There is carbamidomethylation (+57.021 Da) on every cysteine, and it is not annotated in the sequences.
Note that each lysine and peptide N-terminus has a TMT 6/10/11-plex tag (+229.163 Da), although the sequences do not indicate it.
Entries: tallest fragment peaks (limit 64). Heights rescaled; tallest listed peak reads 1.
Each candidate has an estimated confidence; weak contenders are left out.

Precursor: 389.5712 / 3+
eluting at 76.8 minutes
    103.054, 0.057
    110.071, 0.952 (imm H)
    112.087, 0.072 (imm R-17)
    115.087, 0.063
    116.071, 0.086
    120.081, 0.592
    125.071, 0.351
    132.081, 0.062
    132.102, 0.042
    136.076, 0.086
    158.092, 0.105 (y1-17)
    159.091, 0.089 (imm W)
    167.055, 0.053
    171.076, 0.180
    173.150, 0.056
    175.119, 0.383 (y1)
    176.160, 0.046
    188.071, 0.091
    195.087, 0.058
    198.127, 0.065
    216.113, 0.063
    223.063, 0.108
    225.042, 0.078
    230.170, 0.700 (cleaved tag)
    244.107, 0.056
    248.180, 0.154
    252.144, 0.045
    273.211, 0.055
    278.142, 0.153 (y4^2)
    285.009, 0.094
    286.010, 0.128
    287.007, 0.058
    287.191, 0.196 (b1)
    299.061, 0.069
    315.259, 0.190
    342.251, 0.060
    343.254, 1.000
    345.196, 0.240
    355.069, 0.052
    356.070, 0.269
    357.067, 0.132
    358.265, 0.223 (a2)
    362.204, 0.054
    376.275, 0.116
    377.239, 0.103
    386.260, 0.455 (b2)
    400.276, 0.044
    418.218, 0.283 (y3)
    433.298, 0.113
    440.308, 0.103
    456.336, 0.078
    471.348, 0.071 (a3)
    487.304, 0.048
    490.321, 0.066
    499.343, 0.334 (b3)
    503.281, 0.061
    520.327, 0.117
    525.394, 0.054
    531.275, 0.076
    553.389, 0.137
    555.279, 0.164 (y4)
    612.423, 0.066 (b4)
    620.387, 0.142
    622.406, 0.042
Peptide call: GVLLHGWR
ID confidence: 99%
Modifications: only the fixed ones | Chemical formula: C52[13C]4H88N15[15N]O11 | Mass error: -0.5 ppm | Protein match: VWFD domain-containing protein (A0A3Q2HF40) | Protein positions: 605-612 | Protein's organism: Equus caballus | Precursor neutral mass: 1165.692 Da | Residues the ladder does not order: G6-W7

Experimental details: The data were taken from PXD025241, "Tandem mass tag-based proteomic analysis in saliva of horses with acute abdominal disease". The sample was prepared from Equus caballus. Experimental condition: material: saliva; mixed conditions: acute abdominal disease and healthy horses with pooled internal standard. Peptides were produced with trypsin as the protease. The mass spectrometer was Q Exactive Plus.